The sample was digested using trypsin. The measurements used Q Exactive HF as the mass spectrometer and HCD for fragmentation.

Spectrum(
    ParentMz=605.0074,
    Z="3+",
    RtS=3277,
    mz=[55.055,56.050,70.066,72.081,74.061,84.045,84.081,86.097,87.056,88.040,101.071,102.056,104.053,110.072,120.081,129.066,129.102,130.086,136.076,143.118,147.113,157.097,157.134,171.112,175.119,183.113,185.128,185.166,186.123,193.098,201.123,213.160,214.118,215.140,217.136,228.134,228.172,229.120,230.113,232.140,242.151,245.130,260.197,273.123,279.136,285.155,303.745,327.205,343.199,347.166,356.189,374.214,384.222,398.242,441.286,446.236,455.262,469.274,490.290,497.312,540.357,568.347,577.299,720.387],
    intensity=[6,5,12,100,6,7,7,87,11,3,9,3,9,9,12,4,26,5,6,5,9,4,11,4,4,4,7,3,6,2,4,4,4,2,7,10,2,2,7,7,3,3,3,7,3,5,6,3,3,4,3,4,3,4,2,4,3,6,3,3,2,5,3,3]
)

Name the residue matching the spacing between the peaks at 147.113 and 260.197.
The gap amounts to 113.084; the matching residue is leucine or isoleucine (L/I) at residue mass 113.084.

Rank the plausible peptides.
LAGGVAVINVGAATETELK, confident, 99%

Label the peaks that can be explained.
72.081 [imm. V], 86.097 [imm. L/I], 129.102 [y1-18], 87.056 [imm. N], 157.134 [a2], 228.134 [internal-IN], 101.071 [internal-AG-28], 147.113 [y1], 84.081 [imm. K-17], 84.045 [imm. E-18], 185.128 [b2], 469.274 [b6], 186.123 [internal-NV-28], 74.061 [y1^2+], 285.155 [internal-AGGV], 143.118 [internal-VA-28], 568.347 [b7], 130.086 [y1-17], 214.118 [internal-NV], 171.112 [internal-VA], 398.242 [b5], 129.066 [internal-AG], 213.160 [internal-VI], 157.097 [internal-GV], 102.056 [imm. E], 260.197 [y2], 327.205 [internal-VIN], 490.290 [y4], 242.151 [b3], 720.387 [y6], 185.166 [internal-VI-28], 540.357 [a7], 441.286 [a6]

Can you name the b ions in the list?
b2, b3, b5, b6 and b7.

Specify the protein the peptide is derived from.
Chaperonin GroEL (groEL, A0A3F3GZF0), residues 370 to 388.